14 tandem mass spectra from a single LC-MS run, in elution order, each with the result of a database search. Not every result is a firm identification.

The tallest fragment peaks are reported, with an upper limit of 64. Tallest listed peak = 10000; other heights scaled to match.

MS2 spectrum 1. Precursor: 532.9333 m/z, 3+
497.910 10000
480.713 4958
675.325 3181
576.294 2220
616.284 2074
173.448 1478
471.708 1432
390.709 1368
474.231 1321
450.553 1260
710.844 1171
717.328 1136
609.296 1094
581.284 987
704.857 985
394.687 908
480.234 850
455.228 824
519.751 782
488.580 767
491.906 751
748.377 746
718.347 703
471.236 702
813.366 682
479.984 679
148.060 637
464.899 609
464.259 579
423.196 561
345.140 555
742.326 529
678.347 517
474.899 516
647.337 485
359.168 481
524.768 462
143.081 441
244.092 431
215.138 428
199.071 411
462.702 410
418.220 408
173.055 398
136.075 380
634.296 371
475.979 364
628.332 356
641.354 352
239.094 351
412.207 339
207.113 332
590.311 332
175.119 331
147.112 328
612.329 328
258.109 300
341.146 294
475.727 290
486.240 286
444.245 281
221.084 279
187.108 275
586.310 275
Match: TSDAAYREQLK(+58.01)EK
Chance of being right: 30%
Also possible: TSDAAYREQLKEK(+58.01) [5%]
These differ only in where the modification sits.
Identified fragments for the leading candidate:
imm Y	136.08
y1	147.11
y3-H2O	444.25
y10(2+)	647.34
y11(2+)	704.86
b12-NH3(2+)	717.33
y12(2+)	748.38

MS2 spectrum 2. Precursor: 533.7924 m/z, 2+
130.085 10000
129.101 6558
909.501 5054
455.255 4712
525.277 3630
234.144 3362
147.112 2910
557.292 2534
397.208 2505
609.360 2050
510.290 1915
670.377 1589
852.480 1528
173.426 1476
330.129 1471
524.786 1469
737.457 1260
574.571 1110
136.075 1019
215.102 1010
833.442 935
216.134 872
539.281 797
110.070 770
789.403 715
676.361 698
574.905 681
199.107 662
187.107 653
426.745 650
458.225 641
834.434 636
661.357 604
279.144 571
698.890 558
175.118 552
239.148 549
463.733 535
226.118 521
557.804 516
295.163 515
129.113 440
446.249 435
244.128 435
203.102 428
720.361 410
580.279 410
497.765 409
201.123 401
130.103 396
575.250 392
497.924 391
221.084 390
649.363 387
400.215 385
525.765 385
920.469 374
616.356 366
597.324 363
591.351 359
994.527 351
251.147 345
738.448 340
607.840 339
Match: not identified

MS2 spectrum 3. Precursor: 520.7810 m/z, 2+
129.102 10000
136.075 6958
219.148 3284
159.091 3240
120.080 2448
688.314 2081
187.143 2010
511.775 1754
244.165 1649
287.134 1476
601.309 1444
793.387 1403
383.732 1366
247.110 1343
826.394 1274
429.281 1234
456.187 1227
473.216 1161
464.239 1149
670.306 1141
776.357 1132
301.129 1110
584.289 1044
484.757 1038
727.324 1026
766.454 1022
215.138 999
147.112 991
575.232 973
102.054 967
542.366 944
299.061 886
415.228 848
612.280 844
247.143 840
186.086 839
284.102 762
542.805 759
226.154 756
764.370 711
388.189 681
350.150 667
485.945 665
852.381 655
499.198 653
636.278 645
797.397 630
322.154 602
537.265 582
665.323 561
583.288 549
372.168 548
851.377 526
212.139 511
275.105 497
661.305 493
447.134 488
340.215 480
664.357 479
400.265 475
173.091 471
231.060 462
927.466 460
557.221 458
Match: LC[+58.0055]SHLGKPK
Chance of being right: 90%
Identified fragments:
y1-H2O	129.10
y1	147.11
y2-H2O	226.15
y2	244.17
a2	247.11
b2	275.11
y6(2+)	340.22
y7(2+)	383.73
y4	429.28
y8(2+)	464.24
b4	499.20
prec-H2O(2+)	511.78
y5	542.37
a5	584.29
b5	612.28
y7	766.45
b7	797.40
y8	927.47

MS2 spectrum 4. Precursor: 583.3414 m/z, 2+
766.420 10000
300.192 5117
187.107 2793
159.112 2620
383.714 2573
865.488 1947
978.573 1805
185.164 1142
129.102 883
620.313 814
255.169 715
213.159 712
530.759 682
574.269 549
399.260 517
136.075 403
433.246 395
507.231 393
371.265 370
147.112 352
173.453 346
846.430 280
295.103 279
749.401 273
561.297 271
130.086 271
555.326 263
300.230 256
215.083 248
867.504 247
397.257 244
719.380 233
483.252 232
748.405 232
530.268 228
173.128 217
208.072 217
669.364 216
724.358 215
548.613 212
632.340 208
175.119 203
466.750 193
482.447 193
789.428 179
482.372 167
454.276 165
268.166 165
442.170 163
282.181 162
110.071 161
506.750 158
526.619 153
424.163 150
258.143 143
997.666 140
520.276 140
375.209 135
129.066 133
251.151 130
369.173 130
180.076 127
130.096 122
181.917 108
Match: SVIVPNTGHLK selected as M+1
Chance of being right: 99%
PTMs: none; Matched intensity: 79%; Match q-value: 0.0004
Identified fragments:
imm H	110.07
y1-H2O	129.10
y1-NH3	130.09
y1	147.11
a2	159.11
VI-CO internal	185.16
b2	187.11
VI internal	213.16
HL internal	251.15
b3-H2O	282.18
b3	300.19
a4	371.27
y7(2+)	383.71
y3	397.26
b4	399.26
y8(2+)	433.25
y4	454.28
PNTGH internal	507.23
y5	555.33
PNTGHL internal	620.31
y6	669.36
y7-H2O	748.41
y7-NH3	749.40
y7	766.42
y8	865.49
y9	978.57

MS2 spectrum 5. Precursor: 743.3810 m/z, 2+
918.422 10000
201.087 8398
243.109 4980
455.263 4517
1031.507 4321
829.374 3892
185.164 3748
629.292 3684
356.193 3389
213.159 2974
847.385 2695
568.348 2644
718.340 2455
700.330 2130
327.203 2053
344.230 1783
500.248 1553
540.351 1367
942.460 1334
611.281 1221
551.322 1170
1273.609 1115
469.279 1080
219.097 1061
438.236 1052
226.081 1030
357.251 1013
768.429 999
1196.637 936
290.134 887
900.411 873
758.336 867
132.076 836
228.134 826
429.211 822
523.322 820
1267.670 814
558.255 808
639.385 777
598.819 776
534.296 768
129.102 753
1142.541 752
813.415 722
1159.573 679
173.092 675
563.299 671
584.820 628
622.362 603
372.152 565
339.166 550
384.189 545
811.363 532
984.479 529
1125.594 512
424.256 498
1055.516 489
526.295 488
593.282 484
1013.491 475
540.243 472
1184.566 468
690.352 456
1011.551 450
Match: VINQIAES(+27.99)KGGAAEA
Chance of being right: 90%
PTMs: formylation on S8; Matched intensity: 75%; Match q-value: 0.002
Identified fragments:
a2	185.16
y2-H2O	201.09
b2	213.16
y2	219.10
IN internal	228.13
NQ internal	243.11
y3	290.13
b3	327.20
INQ internal	356.19
b4-NH3	438.24
b4	455.26
INQI internal	469.28
a5	540.35
b5-NH3	551.32
b11(2+)	563.30
b5	568.35
b12(2+)	598.82
b6-NH3	622.36
b6	639.39
b14-NH3(2+)	690.35
y8-H2O	700.33
y8	718.34
b7	768.43
y9-H2O	829.37
y9	847.39
y10-H2O	900.41
y10	918.42
b9	1011.55
y11-H2O	1013.49
y11	1031.51
b11	1125.59
y12-NH3	1142.54
y12	1159.57
b12	1196.64
b13	1267.67
y13	1273.61

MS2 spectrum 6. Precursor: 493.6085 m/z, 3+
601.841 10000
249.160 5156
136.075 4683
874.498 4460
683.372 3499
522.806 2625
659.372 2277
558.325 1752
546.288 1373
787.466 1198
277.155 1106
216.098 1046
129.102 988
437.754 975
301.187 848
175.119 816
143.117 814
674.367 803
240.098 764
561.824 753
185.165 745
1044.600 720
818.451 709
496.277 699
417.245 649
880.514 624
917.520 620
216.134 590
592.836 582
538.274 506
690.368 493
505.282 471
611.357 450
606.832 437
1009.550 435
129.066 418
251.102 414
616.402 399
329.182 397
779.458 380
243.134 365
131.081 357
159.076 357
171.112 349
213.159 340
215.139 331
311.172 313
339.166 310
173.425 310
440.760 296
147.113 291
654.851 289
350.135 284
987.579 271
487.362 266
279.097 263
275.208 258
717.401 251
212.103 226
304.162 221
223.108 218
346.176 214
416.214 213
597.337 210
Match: LYSAGISKIEIER
Chance of being right: 90%
PTMs: none; Matched intensity: 77%
Identified fragments:
AG internal	129.07
SA-CO internal	131.08
imm Y	136.08
GI-CO internal	143.12
SA internal	159.08
GI internal	171.11
y1	175.12
IE-CO internal	215.14
SAG internal	216.10
SK internal	216.13
YS-CO internal	223.11
IE internal	243.13
a2	249.16
YS internal	251.10
b2	277.16
y2	304.16
SAGI internal	329.18
b3-H2O	346.18
y3	417.25
y7(2+)	437.75
y9(2+)	522.81
y4	546.29
y10(2+)	558.33
y11-H2O(2+)	592.84
y11(2+)	601.84
y5	659.37
y12-H2O(2+)	674.37
y12(2+)	683.37
y6	787.47
y7	874.50
y8	987.58
y9	1044.60

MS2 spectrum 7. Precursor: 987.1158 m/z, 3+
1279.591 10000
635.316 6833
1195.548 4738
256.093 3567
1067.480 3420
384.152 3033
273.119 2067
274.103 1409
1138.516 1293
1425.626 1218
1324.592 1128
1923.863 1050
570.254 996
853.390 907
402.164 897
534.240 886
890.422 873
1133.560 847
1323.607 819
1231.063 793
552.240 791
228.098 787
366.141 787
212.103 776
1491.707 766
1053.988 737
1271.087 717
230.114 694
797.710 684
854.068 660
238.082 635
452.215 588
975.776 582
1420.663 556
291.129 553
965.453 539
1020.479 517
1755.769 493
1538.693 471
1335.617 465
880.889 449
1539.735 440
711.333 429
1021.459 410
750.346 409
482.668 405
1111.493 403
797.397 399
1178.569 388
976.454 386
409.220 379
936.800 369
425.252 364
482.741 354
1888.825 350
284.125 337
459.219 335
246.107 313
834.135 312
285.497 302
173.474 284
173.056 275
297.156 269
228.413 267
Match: N(+0.98)GTQPAPADTVSSGHITGEAPGYDPEYAR
Chance of being right: 98%
PTMs: deamidation on N1; Matched intensity: 70%; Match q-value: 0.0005
Identified fragments:
b2	173.06
TQ-H2O internal	212.10
TQ internal	230.11
a3	246.11
b3-H2O	256.09
b3	274.10
PAD internal	284.13
QPA internal	297.16
b4-H2O	384.15
b4	402.16
y3	409.22
PAPAD internal	452.22
y9(2+)	534.24
b6-H2O	552.24
b6	570.25
y5	635.32
y6	750.35
y20(2+)	1053.99
y9	1067.48
y21(2+)	1111.49
y10	1138.52
y23(2+)	1195.55
y24(2+)	1231.06
y25-NH3(2+)	1271.09
y25(2+)	1279.59
y12	1324.59
y13	1425.63
y14	1538.69
y18-H2O	1888.83

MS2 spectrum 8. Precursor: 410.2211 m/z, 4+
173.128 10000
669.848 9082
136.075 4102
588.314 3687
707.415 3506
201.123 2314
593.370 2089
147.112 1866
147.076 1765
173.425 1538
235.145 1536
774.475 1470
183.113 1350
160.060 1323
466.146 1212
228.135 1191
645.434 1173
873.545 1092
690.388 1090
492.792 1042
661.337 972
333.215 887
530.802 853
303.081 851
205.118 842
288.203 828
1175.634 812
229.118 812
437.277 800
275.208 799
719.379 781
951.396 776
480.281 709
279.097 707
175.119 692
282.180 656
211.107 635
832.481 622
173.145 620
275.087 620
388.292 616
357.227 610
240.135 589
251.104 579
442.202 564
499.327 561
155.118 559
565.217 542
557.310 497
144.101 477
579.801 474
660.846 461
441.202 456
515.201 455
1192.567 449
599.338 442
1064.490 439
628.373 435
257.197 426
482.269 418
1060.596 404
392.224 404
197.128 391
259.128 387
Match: not identified

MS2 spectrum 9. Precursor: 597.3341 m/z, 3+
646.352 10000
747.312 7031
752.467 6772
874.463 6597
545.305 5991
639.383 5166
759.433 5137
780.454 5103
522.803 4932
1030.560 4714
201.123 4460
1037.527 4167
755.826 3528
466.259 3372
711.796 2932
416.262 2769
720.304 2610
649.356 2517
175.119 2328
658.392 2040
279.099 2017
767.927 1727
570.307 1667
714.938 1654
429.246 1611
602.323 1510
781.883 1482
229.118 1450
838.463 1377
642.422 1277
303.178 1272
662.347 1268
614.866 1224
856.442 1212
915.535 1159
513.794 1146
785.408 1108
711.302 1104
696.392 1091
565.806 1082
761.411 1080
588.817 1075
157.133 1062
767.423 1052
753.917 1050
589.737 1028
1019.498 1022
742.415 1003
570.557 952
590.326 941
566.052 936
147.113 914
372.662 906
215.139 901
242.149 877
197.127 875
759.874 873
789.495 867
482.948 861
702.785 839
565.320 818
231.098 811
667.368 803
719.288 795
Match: KTQAPLLYDLTELQR selected as M+1
Chance of being right: 99%
PTMs: none; Matched intensity: 50%; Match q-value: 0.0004
Identified fragments:
y1	175.12
LT-H2O internal	197.13
DL-CO internal	201.12
LT internal	215.14
DL internal	229.12
TE internal	231.10
LQ internal	242.15
YD internal	279.10
y2	303.18
y3	416.26
b4	429.25
y4	545.31
PLLYD internal	602.32
b6	639.38
y5	646.35
y6-NH3	742.42
b7	752.47
y6	759.43
y7	874.46
b8	915.54
b9	1030.56
y8	1037.53

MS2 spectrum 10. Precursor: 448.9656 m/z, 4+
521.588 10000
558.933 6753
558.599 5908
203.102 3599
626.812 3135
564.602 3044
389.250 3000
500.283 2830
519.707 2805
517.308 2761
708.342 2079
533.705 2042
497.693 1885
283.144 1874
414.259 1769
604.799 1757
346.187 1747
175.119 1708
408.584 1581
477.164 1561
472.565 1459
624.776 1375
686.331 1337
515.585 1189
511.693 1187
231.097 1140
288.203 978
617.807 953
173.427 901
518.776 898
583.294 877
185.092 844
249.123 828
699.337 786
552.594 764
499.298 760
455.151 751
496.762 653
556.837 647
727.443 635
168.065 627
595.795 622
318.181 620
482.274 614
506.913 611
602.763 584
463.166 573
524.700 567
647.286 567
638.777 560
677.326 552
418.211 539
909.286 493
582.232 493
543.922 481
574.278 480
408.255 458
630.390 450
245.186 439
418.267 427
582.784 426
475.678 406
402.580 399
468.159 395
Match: TEFYSEGTIPLQTLR with a calcium ion in place of two protons (+37.947 Da); the site is not settled
Chance of being right: 90%
Identified fragments:
y1	175.12
a2	203.10
b2	231.10
y2	288.20
y3	389.25
y4-H2O	499.30
y4-NH3	500.28
y4	517.31
y10(2+)	583.29
y11-H2O(2+)	617.81
y11(2+)	626.81
y5	630.39
y12-H2O(2+)	699.34
y12(2+)	708.34
y6	727.44

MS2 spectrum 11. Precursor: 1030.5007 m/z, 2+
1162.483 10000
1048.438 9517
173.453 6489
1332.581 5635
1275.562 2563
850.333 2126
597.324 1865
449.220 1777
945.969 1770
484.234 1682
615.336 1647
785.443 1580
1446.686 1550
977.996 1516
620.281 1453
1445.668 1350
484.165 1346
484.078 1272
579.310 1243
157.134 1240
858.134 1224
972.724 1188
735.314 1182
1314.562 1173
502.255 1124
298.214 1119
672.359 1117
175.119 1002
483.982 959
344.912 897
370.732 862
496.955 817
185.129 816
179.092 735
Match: AILTSELGINPTN[+0.9840]DGNC[+58.0055]IR
Chance of being right: 90%
Identified fragments:
a2	157.13
y1	175.12
b2	185.13
b3	298.21
y3	449.22
b6-H2O	597.32
b6	615.34
y5	620.28
y6	735.31
b8	785.44
y7	850.33
y9	1048.44
y10	1162.48
y11	1275.56
y12-H2O	1314.56
y12	1332.58
y13	1445.67

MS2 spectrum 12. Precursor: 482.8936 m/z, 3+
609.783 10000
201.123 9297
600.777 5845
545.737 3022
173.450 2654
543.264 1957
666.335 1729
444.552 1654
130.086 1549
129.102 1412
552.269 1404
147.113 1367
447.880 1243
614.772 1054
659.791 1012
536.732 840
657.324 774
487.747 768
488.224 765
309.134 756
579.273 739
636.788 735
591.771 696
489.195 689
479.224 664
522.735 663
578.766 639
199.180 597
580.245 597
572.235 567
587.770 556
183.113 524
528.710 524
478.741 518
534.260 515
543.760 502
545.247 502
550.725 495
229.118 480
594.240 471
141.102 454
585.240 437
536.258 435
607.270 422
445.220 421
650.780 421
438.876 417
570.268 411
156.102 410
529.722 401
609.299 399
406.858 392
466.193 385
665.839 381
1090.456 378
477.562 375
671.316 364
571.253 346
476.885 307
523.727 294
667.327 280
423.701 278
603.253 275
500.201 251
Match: DIDEYLGLETLK with a calcium ion in place of two protons (+37.947 Da) (unlocalised)
Chance of being right: 30%
Identified fragments:
y1-H2O	129.10
y1-NH3	130.09
y1	147.11
a2	201.12
b2	229.12
y10(3+)	406.86
y11(3+)	444.55
y8-H2O(2+)	478.74
y8(2+)	487.75
y9-H2O(2+)	543.26
y9-NH3(2+)	543.76
y9(2+)	552.27
y10-H2O(2+)	600.78
y10(2+)	609.78
y11-H2O(2+)	657.32

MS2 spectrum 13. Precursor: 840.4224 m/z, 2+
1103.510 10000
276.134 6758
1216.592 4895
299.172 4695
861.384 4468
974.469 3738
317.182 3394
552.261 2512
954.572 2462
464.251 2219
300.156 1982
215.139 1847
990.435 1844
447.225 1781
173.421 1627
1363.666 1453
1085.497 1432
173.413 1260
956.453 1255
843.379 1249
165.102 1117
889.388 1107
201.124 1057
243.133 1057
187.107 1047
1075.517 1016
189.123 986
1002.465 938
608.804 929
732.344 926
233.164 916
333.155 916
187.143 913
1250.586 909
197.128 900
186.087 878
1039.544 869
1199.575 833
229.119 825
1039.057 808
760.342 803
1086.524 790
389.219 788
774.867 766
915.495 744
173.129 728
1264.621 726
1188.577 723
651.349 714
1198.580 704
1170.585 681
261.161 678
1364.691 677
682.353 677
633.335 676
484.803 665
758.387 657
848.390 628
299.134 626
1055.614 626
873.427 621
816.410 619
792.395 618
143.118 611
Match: LTEDSK(+58.01)EIEIFQGL
Chance of being right: 70%
Identified fragments:
QG internal	186.09
a2	187.14
y2	189.12
b2-H2O	197.13
b2	215.14
IF-CO internal	233.16
EI internal	243.13
IF internal	261.16
FQ internal	276.13
y3-H2O	299.17
y3-NH3	300.16
y3	317.18
FQG internal	333.16
IFQ internal	389.22
y4-NH3	447.23
y4	464.25
b9(2+)	552.26
b10(2+)	608.80
b6	732.34
b13(2+)	774.87
b7-H2O	843.38
b7	861.38
b8-H2O	956.45
b8	974.47
a9	1075.52
b9-H2O	1085.50
b9	1103.51
b10-H2O	1198.58
b10-NH3	1199.58
b10	1216.59
b11	1363.67

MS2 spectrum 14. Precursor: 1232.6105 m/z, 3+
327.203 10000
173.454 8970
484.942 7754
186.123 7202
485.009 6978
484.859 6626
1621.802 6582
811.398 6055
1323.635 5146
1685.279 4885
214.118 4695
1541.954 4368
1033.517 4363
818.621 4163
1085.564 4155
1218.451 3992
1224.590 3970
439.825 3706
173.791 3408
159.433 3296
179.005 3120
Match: NVLFPDTIYANESGGDPAVIPNLTYGQFIEFHR selected as M+1
Chance of being right: 60%
Identified fragments:
a2	186.12
b2	214.12
b3	327.20
y13(2+)	811.40
y8	1033.52
y13	1621.80

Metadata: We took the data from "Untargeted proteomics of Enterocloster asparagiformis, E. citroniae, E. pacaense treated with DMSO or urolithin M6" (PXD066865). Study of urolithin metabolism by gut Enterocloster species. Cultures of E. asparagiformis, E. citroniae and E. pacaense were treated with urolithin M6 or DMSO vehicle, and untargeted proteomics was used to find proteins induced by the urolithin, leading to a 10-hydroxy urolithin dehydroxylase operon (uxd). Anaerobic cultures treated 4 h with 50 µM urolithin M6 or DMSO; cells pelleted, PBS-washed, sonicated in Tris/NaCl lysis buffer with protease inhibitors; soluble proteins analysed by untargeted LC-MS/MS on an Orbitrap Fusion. Sample details: material: cell lysate; treatment: vehicle (DMSO); time: 4 h. Digestion enzyme: trypsin. Mass spectrometer used: Orbitrap Fusion.